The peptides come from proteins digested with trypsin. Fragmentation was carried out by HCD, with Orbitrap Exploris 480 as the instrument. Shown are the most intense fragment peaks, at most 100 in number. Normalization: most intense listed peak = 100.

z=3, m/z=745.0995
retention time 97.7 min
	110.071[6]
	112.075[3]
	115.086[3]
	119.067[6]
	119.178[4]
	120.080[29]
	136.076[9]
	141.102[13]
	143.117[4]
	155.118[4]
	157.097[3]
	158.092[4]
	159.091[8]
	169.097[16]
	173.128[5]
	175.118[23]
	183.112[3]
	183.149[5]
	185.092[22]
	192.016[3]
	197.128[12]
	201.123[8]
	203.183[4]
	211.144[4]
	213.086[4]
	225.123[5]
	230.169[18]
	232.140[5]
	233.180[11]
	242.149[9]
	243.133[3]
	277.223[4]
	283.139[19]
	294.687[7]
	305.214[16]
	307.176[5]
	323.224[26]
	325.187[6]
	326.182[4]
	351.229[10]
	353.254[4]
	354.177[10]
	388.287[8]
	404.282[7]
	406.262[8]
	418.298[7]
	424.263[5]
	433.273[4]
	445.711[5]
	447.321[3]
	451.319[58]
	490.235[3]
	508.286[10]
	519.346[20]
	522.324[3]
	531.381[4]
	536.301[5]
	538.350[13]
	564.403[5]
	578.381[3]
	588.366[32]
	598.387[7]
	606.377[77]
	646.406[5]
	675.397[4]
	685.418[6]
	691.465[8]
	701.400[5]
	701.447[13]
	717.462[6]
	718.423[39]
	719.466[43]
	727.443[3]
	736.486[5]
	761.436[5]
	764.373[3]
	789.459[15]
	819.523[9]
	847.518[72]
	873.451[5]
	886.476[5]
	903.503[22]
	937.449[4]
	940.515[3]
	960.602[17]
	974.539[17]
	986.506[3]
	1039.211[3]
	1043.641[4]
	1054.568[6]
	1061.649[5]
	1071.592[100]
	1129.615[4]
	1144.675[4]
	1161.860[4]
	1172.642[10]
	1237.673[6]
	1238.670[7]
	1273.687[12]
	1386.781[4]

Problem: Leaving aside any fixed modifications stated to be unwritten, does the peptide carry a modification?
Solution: Yes. Modification entry: a TMTpro tag on the N-terminus.

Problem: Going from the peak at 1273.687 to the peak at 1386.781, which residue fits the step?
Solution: The gap amounts to 113.094; the matching residue is leucine or isoleucine (L/I) at residue mass 113.084.

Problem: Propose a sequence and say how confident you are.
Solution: [+304.2071]-TLSLQLTTPANAPIGLYR (0.99)

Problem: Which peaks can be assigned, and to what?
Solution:
136.076 Y immonium
141.102 internal PA-CO
158.092 y1-NH3
169.097 internal PA
173.128 internal LS-CO
175.118 y1
183.112 internal LS-H2O
183.149 internal PI-CO
201.123 internal LS
211.144 internal PI
242.149 internal LQ
283.139 internal PAN
305.214 whole tag
354.177 internal PANA
406.262 b1
508.286 y4
519.346 b2
536.301 y10++
578.381 a3
588.366 b3-H2O
606.377 b3
691.465 a4
701.400 y6-NH3
701.447 b4-H2O
718.423 y6
719.466 b4
789.459 y7
819.523 a5
847.518 b5
886.476 y8-NH3
903.503 y8
960.602 b6
974.539 y9
1043.641 b7-H2O
1054.568 y10-NH3
1061.649 b7
1071.592 y10
1172.642 y11
1273.687 y12
1386.781 y13

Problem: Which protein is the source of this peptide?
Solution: Protein-glutamine gamma-glutamyltransferase 2 (TGM2, P21980), residues 99 to 116.

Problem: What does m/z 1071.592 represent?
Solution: What appears at m/z 1071.592 is y10, namely the last 10 residues (PANAPIGLYR), charge 1+.

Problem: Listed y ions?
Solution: y1, y4, y6, y7, y8, y9, y10, y11, y12 and y13.

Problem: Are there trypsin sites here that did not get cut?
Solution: Zero missed sites.